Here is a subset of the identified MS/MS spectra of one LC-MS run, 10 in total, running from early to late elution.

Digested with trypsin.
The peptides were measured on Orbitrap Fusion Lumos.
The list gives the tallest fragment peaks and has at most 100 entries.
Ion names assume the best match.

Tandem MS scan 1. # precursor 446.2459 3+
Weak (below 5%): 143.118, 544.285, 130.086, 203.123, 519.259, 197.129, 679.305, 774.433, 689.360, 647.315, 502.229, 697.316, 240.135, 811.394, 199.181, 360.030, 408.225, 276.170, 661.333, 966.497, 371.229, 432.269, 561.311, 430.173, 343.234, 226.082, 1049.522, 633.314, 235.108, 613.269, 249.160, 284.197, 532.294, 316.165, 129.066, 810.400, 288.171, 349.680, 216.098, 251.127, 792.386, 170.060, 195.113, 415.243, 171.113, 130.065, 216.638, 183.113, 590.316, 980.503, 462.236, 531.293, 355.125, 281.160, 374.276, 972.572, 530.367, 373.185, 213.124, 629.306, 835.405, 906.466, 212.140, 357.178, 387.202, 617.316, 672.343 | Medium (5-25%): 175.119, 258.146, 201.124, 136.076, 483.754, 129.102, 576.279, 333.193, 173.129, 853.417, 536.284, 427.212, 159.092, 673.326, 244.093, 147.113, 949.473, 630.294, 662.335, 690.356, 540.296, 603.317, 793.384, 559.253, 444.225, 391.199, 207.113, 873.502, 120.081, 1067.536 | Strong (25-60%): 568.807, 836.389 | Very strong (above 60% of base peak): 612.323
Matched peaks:
  175.12 y1 +R
  432.27 y3 +TR
  216.64 y3^2+
  561.31 y4 +E
  281.16 y4^2+
  690.36 y5 +E
  853.42 y6 +Y
  427.21 y6^2+
  966.50 y7 +I
  483.75 y7^2+
  540.30 y8^2+ +L
  568.81 y9^2+ +G
  612.32 y10^2+ +S
  201.12 b2 +IS
  258.15 b3 +G
  371.23 b4 +L
  415.24 y3-NH3
  544.29 y4-NH3
  672.34 y5-H2O
  673.33 y5-NH3
  835.41 y6-H2O
  836.39 y6-NH3
  949.47 y7-NH3
  531.29 y8-H2O^2+
  603.32 y10-H2O^2+
  183.11 b2-H2O
  240.14 b3-H2O
  173.13 a2
  343.23 a4
  143.12 internal-GL-CO
  171.11 internal-GL
  284.20 internal-GLI
  387.20 internal-ETR
  136.08 imm. Y
Top candidate: ISGLIYEETRR (0.99)
Calculated mass: 1335.7147 Da
Precursor error: +0.9 ppm
Intensity explained: 57%

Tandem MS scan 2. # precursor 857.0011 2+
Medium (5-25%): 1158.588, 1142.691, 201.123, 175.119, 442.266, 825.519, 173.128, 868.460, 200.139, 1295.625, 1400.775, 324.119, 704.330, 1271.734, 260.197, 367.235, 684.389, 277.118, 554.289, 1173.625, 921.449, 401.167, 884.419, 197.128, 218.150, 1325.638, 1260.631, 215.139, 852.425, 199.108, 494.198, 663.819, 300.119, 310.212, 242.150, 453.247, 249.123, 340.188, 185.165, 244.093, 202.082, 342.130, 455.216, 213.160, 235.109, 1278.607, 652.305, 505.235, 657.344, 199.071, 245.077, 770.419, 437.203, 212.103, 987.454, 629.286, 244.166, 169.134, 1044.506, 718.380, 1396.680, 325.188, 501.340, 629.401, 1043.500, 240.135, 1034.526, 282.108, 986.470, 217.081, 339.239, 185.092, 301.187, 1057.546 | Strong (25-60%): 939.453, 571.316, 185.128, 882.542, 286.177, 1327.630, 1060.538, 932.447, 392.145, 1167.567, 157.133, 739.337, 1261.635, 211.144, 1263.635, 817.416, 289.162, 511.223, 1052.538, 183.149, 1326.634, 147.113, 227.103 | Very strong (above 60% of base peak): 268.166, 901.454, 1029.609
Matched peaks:
  147.11 y1 +K
  260.20 y2 +I
  501.34 y4 +QI
  629.40 y5 +Q
  825.52 y7 +PV
  882.54 y8 +G
  1029.61 y9 +F
  1142.69 y10 +I
  1271.73 y11 +E
  1400.78 y12 +E
  185.13 b2 +IA
  442.27 b4 +KE
  684.39 b6 +EI
  157.13 a2
  325.19 internal-PVQ
  453.25 internal-PVQQ
Top candidate: IAKEEIFGPVQQIIK (0.99)
Calculated mass: 1711.9873 Da
Precursor error: +0.2 ppm
Intensity explained: 20%
Probably mixed in: EDPLVTGVPGNQNPFK, 2+, precursor 856.44. Ions: b2 245.08, b3 342.13, b4 455.22, y8 901.45, y10 1057.55, y11 1158.59

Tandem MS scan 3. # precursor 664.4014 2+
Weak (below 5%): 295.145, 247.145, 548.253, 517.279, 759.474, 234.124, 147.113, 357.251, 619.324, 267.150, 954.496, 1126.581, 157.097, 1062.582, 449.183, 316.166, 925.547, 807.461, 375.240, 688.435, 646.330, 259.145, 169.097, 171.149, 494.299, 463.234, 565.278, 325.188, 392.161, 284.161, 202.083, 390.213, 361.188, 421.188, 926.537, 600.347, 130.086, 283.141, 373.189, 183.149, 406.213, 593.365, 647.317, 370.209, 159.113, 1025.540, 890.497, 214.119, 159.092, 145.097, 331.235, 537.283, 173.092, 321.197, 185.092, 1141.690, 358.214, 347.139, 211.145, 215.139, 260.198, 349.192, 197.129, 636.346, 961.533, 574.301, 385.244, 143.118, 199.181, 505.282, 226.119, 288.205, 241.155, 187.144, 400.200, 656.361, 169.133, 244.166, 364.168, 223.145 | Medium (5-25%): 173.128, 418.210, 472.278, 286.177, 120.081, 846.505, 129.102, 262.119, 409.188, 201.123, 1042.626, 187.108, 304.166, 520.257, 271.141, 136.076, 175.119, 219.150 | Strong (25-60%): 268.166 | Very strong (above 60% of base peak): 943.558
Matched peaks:
  175.12 y1 +R
  288.21 y2 +I
  688.44 y6
  759.47 y7 +A
  846.51 y8 +S
  943.56 y9 +P
  472.28 y9^2+
  1042.63 y10 +V
  1141.69 y11 +V
  187.11 b2 +VS
  286.18 b3 +V
  385.24 b4 +V
  925.55 y9-H2O
  926.54 y9-NH3
  169.10 b2-H2O
  268.17 b3-H2O
  159.11 a2
  357.25 a4
  157.10 internal-PS-CO
  169.13 internal-VP-CO
  173.13 internal-SL-CO
  185.09 internal-PS
  197.13 internal-VP
  201.12 internal-SL
  284.16 internal-VPS
Top candidate: VSVVPSASSLIIR (0.99)
Calculated mass: 1326.7871 Da
Precursor error: +0.9 ppm
Intensity explained: 51%

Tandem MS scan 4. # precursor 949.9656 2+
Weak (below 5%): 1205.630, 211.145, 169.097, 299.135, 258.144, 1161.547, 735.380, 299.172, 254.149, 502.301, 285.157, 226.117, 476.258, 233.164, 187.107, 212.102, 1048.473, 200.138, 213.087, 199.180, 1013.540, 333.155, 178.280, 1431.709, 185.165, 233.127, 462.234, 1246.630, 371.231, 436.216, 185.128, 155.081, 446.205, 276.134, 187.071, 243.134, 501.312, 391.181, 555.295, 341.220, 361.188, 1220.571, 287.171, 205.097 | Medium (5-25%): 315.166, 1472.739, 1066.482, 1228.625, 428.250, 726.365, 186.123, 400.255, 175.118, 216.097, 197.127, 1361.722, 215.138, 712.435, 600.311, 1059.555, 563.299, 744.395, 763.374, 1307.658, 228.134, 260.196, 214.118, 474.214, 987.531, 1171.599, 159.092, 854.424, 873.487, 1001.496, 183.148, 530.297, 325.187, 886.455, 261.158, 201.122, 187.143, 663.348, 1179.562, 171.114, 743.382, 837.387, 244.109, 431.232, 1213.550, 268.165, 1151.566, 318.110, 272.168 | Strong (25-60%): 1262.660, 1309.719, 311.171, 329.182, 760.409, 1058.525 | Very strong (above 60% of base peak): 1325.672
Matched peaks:
  175.12 y1 +R
  663.35 y5
  760.41 y6 +P
  873.49 y7 +L
  987.53 y8 +N
  1205.63 y10 +FA
  1262.66 y11 +G
  1361.72 y12 +V
  318.11 b3 +GME
  743.38 y6-NH3
Top candidate: GMEGYVGFANLPNQVFR (0.90)
Calculated mass: 1897.9145 Da
Precursor error: +1.1 ppm
Intensity explained: 13%

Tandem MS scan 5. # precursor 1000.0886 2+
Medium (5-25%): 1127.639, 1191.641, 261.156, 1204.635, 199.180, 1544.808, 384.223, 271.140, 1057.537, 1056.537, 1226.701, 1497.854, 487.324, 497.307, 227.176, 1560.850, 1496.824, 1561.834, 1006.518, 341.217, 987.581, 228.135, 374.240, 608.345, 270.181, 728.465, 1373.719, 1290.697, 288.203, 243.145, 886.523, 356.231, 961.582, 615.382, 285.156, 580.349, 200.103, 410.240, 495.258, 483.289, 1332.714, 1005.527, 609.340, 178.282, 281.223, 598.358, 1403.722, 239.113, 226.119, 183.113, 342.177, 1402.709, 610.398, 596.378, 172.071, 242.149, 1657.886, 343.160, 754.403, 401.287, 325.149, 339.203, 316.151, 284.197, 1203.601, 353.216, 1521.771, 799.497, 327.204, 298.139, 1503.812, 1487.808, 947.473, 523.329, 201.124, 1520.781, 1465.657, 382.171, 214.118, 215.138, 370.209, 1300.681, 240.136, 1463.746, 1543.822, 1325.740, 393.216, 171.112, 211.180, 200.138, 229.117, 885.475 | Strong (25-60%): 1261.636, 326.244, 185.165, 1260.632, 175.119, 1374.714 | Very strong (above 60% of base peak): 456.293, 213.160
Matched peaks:
  261.16 y2 +NK
  374.24 y3 +L
  487.32 y4 +L
  615.38 y5 +Q
  728.47 y6 +L
  799.50 y7 +A
  886.52 y8 +S
  987.58 y9 +T
  1191.64 y11 +GM(ox)
  1290.70 y12 +V
  1503.81 y15 +GGV
  1560.85 y16 +G
  213.16 b2 +VL
  326.24 b3 +I
  610.40 b7
  243.15 y2-H2O
  356.23 y3-H2O
  598.36 y5-NH3
  1127.64 y11-CH4SO
  1226.70 y12-CH4SO
  1543.82 y16-NH3
  185.17 a2
  172.07 internal-GGG
  214.12 internal-GGV
  228.14 internal-IGG
  271.14 internal-GGGV
  284.20 internal-IIG
  285.16 internal-IGGG
  341.22 internal-LLN
Top candidate: VLIIGGGVVGM(ox)TSALQLLNK (0.99)
Calculated mass: 1998.1547 Da
Precursor error: +4.0 ppm
Intensity explained: 36%

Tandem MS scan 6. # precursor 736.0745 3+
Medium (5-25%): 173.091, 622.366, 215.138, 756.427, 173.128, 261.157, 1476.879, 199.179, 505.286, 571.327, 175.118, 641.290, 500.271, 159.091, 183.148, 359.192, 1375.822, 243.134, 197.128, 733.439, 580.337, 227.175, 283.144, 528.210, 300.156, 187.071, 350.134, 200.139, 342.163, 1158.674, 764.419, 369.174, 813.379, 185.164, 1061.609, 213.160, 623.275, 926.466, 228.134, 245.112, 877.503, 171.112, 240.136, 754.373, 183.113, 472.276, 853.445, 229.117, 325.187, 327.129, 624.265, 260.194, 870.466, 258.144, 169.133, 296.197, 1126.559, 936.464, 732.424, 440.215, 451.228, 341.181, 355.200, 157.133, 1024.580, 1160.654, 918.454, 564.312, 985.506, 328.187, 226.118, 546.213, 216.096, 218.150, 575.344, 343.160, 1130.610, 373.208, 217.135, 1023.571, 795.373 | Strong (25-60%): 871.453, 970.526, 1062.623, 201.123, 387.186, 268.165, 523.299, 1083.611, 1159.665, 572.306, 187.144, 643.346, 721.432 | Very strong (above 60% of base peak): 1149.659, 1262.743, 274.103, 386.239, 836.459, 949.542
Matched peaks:
  218.15 y2 +AK
  386.24 y4 +PA
  523.30 y5 +H
  622.37 y6 +V
  721.43 y7 +V
  836.46 y8 +D
  949.54 y9 +L
  1062.62 y10 +L
  1149.66 y11 +S
  1262.74 y12 +I
  1375.82 y13 +I
  1476.88 y14 +T
  173.09 b2 +AT
  373.21 b4 +IS
  200.14 y2-H2O
  201.12 y2-NH3
  268.17 b3-H2O
  355.20 b4-H2O
  641.29 b7-H2O
  813.38 b9-H2O
  1126.56 b12-H2O
  240.14 internal-PAA
  328.19 internal-LDV
  451.23 internal-DVVH
Top candidate: ATISNDGATIISLLDVVHPAAK (0.99)
Calculated mass: 2205.2005 Da
Precursor error: +0.5 ppm
Intensity explained: 38%

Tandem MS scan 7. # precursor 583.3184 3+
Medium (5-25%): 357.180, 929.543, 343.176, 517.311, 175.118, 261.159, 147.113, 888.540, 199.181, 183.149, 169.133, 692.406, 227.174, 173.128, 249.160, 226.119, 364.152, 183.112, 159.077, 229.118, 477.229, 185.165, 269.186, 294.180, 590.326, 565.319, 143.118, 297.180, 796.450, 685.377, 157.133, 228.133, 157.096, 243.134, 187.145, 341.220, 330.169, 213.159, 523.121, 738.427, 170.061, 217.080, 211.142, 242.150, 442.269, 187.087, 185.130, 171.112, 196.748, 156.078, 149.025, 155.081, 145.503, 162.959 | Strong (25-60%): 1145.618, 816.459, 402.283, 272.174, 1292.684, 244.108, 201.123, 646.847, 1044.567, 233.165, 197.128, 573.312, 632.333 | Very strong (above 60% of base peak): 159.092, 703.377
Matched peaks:
  147.11 y1 +K
  402.28 y3 +VR
  517.31 y4 +D
  816.46 y7 +VAE
  929.54 y8 +L
  1044.57 y9 +D
  1145.62 y10 +T
  573.31 y10^2+
  1292.68 y11 +F
  646.85 y11^2+
  157.10 b2 +VG
  343.18 b3 +W
  330.17 internal-TDL
  364.15 internal-FTD
  159.09 imm. W
Top candidate: VGWIFTDLVAEDVRK (0.99)
Calculated mass: 1746.9305 Da
Precursor error: +1.7 ppm
Intensity explained: 35%

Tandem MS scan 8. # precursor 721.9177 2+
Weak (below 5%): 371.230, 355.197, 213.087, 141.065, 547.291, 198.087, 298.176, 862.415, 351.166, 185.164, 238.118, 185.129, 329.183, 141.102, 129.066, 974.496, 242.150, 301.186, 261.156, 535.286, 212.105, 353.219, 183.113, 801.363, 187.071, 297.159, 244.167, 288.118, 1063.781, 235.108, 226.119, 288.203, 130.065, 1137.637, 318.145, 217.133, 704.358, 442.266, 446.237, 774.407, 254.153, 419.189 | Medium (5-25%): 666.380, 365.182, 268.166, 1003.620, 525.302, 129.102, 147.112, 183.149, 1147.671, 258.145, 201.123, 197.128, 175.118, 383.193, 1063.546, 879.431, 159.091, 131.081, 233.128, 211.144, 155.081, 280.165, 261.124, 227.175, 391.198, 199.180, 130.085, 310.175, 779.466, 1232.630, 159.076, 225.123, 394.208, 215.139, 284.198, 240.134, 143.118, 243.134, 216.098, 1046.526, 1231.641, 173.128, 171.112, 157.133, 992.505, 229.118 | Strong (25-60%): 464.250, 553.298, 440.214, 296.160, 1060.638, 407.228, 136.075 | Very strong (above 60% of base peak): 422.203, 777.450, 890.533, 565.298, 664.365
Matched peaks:
  147.11 y1 +K
  310.18 y2 +Y
  407.23 y3 +P
  464.25 y4 +G
  565.30 y5 +T
  664.37 y6 +V
  777.45 y7 +L
  890.53 y8 +L
  1003.62 y9 +L
  1060.64 y10 +G
  1147.67 y11 +S
  225.12 b2 +(pyro)-QL
  296.16 b3 +A
  383.19 b4 +S
  440.21 b5 +G
  553.30 b6 +L
  666.38 b7 +L
  779.47 b8 +L
  129.10 y1-H2O
  130.09 y1-NH3
  446.24 y4-H2O
  547.29 y5-H2O
  365.18 b4-H2O
  422.20 b5-H2O
  535.29 b6-H2O
  197.13 a2
  268.17 a3
  355.20 a4
  525.30 a6
  131.08 internal-AS-CO
  141.07 internal-AS-H2O
  143.12 internal-GL-CO
  155.08 internal-GP
  157.13 internal-LA-CO
  159.08 internal-AS
  171.11 internal-GL
  173.13 internal-VT-CO
  183.11 internal-VT-H2O
  185.13 internal-LA
  198.09 internal-ASG-H2O
  199.18 internal-LL-CO
  201.12 internal-VT
  216.10 internal-ASG
  227.18 internal-LL
  233.13 internal-PY-CO
  240.13 internal-SGL-H2O
  258.15 internal-SGL
  261.12 internal-PY
  284.20 internal-GLL
  318.15 internal-GPY
  329.18 internal-LASG
  371.23 internal-SGLL
  136.08 imm. Y
Top candidate: (pyro)-QLASGLLLVTGPYK (0.99)
Calculated mass: 1441.8181 Da
Precursor error: +1.9 ppm
Intensity explained: 83%

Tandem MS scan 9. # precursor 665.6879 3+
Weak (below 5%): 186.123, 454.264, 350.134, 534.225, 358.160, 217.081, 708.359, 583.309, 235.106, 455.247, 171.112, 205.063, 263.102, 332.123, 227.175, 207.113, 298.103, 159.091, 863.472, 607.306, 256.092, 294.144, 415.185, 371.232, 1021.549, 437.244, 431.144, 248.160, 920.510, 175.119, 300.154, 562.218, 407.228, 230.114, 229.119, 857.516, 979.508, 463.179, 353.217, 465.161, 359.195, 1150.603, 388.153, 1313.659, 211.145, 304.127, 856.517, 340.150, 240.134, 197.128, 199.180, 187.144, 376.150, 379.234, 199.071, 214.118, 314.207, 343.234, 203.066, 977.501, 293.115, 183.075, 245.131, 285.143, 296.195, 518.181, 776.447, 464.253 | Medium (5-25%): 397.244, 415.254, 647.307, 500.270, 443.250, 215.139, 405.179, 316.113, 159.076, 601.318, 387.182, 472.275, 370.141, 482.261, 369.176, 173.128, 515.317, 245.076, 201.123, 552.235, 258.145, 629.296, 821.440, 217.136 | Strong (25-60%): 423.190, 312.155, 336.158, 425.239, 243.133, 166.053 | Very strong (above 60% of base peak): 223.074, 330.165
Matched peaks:
  248.16 y2 +TK
  607.31 y5 +IMD
  708.36 y6 +T
  821.44 y7 +L
  920.51 y8 +V
  1021.55 y9 +T
  1150.60 y10 +E
  1313.66 y11 +Y
  214.12 b2 +NV
  186.12 a2
Top candidate: NVGNAILYETVLTIMDTK (0.90)
Calculated mass: 1994.0394 Da
Precursor error: +1.2 ppm
Intensity explained: 4%

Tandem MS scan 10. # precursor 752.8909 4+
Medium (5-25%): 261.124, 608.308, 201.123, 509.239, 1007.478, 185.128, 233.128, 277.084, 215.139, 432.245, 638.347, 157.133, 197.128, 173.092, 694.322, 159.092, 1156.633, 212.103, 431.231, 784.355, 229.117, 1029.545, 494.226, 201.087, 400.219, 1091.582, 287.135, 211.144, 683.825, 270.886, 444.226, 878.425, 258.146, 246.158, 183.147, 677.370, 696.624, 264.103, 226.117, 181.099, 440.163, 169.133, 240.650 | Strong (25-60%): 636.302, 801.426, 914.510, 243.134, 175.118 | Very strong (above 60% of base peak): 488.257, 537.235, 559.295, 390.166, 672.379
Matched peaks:
  175.12 y1 +R
  246.16 y2 +A
  431.23 y4 +NA
  488.26 y5 +G
  559.30 y6 +A
  672.38 y7 +L
  801.43 y8 +E
  914.51 y9 +L
  1156.63 y11 +EI
  185.13 b2 +IA
  400.22 b5 +SGA
  1029.55 b11
  157.13 a2
  226.12 internal-GAP
  287.14 internal-ASGA
Top candidate: IASGAPVYQAAVM(ox)EYLTAEILELAGNAAR (0.90)
Calculated mass: 3007.5325 Da
Precursor error: +0.7 ppm
Intensity explained: 40%